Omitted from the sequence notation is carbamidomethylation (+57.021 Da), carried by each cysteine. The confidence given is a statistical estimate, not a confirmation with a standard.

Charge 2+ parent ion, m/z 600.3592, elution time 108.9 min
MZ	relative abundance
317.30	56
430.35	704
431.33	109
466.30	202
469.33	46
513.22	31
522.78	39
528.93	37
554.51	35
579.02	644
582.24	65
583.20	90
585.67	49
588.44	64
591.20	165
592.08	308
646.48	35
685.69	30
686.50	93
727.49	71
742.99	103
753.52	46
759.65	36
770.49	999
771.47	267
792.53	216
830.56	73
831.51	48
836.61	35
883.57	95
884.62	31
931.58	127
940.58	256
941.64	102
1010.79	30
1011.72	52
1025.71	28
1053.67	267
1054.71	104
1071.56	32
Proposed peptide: [Carbamyl]-AVRALTDLGIK
P(correct): 70%
Competing matches: other, probability 30%
Precursor neutral mass: 1198.704 Da
Fragment ions:
317.30,y3
430.35,y4
646.48,y6
759.65,y7
830.56,y8
554.51,b5
770.49,b7
883.57,b8
940.58,b9
1053.67,b10
753.52,b7-NH3
1025.71,a10
591.20,prec-H2O 2+
431.33,y4 M+1
771.47,b7 M+1
831.51,y8 M+1
884.62,b8 M+1
941.64,b9 M+1
1054.71,b10 M+1

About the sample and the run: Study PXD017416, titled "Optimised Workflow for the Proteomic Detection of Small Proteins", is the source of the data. The sample was sourced from Bacillus subtilis subsp. subtilis str. 168. Sample details: strain: 168 trp+; material: cells; extract: Lys-C digest; method: LTQ Orbitrap Elite, CID. Spectra were acquired by CID fragmentation. Low-resolution MS/MS; allow 0.5 m/z on fragment masses.